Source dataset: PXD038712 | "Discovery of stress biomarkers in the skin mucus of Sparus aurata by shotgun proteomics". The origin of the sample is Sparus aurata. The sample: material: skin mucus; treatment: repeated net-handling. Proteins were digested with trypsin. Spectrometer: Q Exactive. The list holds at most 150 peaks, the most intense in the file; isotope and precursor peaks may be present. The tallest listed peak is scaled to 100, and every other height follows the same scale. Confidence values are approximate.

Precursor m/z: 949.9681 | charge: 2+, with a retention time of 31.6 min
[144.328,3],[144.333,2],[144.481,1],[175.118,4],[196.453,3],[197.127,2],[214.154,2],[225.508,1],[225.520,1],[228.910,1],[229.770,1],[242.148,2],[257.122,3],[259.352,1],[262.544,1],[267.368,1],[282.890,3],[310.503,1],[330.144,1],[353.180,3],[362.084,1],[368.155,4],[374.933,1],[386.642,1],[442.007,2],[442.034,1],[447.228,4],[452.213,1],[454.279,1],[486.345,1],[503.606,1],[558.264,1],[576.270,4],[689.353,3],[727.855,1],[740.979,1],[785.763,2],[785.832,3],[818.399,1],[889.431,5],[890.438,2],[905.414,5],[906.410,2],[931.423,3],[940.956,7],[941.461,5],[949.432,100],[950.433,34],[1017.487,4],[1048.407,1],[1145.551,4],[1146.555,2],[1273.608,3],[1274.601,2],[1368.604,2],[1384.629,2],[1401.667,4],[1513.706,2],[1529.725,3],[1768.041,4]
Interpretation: QLQQQQQQAELEGGGTR (99%)
Modified residues: none
Molecular formula: C76H127N27O30
Cleavages seen: 12 of 16
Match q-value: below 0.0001
Protein match: PAS domain-containing protein (LOC115567748, A0A671WW91)
Species: Sparus aurata
Measured neutral mass: 1897.922 Da
Residues whose order the peaks leave open: Q1-L2, G13-T16
What each peak is:
| m/z | ion |
|---|---|
| 175.118 | y1 |
| 214.154 | a2 |
| 242.148 | b2 |
| 257.122 | int(QQ) |
| 353.180 | b3-NH3 |
| 447.228 | y5 |
| 558.264 | y6-H2O |
| 576.270 | y6 |
| 689.353 | y7 |
| 818.399 | y8 |
| 889.431 | y9 |
| 890.438 | y9 isotope |
| 940.956 | precursor-H2O++ |
| 941.461 | precursor-H2O++ isotope |
| 1017.487 | y10 |
| 1145.551 | y11 |
| 1146.555 | y11 isotope |
| 1273.608 | y12 |
| 1274.601 | y12 isotope |
| 1384.629 | y13-NH3 |
| 1401.667 | y13 |
| 1529.725 | y14 |